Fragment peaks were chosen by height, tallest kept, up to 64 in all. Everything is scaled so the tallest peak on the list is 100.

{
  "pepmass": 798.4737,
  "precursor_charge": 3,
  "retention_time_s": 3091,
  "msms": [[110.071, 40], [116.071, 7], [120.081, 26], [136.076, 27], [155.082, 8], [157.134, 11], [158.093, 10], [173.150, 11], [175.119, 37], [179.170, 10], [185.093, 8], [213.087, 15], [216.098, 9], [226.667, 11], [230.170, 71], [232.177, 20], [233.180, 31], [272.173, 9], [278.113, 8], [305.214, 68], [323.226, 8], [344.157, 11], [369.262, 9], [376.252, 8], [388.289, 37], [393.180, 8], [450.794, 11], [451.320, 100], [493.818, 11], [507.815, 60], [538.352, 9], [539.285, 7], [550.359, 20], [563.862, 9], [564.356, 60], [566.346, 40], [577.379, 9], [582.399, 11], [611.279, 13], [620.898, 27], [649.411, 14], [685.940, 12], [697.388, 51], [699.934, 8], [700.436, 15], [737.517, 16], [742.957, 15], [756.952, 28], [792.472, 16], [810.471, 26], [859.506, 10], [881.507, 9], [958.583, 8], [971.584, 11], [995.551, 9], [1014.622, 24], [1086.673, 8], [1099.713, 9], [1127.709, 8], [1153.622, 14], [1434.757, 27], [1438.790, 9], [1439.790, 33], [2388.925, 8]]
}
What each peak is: imm(Y) = 136.076, TN internal = 216.098, YN internal = 278.113, whole tag = 305.214, GTNA internal = 344.157, b1++ = 369.262, b2++ = 450.794, y1+ = 451.320, b3++ = 507.815, b4++ = 564.356, y2+ = 566.346, b5++ = 620.898, b6++ = 649.411, y3+ = 697.388, b7++ = 699.934, b1+ = 737.517, b8++ = 756.952, b9++ = 792.472, y4+ = 810.471, y5+ = 881.507, y6+ = 995.551, b3+ = 1014.622, a4+ = 1099.713, b4+ = 1127.709, y8+ = 1153.622
Plausible peptides: {"[TMTpro]-K[TMTpro]YNILGTNAIMDK[TMTpro]": 0.99}
Mods: a TMTpro tag on the N-terminus, a TMTpro tag on K1 and a TMTpro tag on K13
Formula: C89[13C]21H184N20[15N]6O29S
Precursor mass error: +1.0 ppm
Organism: Homo sapiens
Residues whose order the peaks leave open: none

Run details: Sample source (organism): Homo sapiens. The sample: strain: LNCaP; material: nuclear lysate. The peptides result from digestion with trypsin. Instrument used: Orbitrap Exploris 480. Fragmentation used: HCD.